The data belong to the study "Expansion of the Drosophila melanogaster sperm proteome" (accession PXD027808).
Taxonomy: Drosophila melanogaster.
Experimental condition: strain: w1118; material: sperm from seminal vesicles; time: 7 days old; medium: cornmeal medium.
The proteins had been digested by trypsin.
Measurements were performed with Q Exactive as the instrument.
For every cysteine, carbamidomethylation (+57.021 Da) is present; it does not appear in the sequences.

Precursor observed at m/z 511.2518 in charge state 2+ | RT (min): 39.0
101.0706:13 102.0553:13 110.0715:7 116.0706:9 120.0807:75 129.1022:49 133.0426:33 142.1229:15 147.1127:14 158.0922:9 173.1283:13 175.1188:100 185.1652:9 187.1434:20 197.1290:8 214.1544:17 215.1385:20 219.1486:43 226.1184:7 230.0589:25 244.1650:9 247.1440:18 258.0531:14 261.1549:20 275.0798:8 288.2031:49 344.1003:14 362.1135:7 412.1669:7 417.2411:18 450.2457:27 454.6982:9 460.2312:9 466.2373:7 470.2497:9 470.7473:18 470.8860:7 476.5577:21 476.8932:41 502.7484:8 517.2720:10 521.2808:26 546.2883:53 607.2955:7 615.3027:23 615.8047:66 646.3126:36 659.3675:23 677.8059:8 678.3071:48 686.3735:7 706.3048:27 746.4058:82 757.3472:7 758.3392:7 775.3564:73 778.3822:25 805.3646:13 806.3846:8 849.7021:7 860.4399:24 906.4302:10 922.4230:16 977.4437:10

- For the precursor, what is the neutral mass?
  The m/z less the proton mass (1.00728), all multiplied by 2, is 1020.489 Da.

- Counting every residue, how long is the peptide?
  The peptide is 8 residues long.

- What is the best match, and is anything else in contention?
  VFEEQVDR
Confidence: 99%

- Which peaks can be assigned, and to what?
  [(175.12, "y1"), (120.08, "immonium F"), (775.36, "y6"), (219.15, "a2"), (646.31, "y5"), (247.14, "b2"), (922.42, "y7"), (101.07, "immonium Q"), (102.06, "immonium E"), (517.27, "y4"), (158.09, "y1-NH3"), (757.35, "y6-H2O")]